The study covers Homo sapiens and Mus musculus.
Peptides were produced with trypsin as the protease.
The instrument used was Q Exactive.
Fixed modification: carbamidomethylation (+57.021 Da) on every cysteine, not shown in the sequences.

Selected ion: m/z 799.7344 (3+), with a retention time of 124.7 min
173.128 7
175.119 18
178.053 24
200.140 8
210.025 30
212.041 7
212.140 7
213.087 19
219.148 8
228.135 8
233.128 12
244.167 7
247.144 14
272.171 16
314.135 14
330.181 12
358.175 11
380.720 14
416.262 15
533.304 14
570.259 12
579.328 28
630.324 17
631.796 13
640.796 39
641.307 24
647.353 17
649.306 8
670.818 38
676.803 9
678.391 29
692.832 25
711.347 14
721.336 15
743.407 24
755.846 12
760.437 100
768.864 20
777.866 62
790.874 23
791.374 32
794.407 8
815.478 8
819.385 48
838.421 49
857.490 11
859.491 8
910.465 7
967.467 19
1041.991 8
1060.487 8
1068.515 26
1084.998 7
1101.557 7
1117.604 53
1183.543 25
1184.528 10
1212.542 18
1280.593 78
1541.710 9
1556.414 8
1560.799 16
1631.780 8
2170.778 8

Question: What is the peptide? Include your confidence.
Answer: KYQLNLPPYPDTECVYRLQ - 0.99

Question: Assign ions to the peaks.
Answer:
760.437  b(6)
1280.593  y(10)
1117.604  b(9)
838.421  y(6)
819.385  y(13) 2+
640.796  y(10) 2+
678.391  y(5)
579.328  y(4)
1068.515  y(8)
1183.543  y(9)
743.407  b(6)-NH3
967.467  y(7)
213.087  internal PD
647.353  b(5)
630.324  b(5)-NH3
416.262  y(3)
533.304  b(4)
380.720  b(6) 2+
314.135  internal PDT
631.796  y(10)-H2O 2+
570.259  internal PPYPD
358.175  internal PPY
857.490  b(7)
200.140  internal LN-CO
228.135  internal LN

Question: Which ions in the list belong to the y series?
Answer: y3, y4, y5, y6, y7, y8, y9, y10 and y13.

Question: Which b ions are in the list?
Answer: b4, b5, b6, b7 and b9.

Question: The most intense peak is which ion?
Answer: The signal at m/z 760.437 is annotated b(6): the first 6 residues (KYQLNL), charge 1+.

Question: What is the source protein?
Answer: NAD(P)H-hydrate epimerase (NAXE, Q8NCW5, Homo sapiens), residues 270 to 288.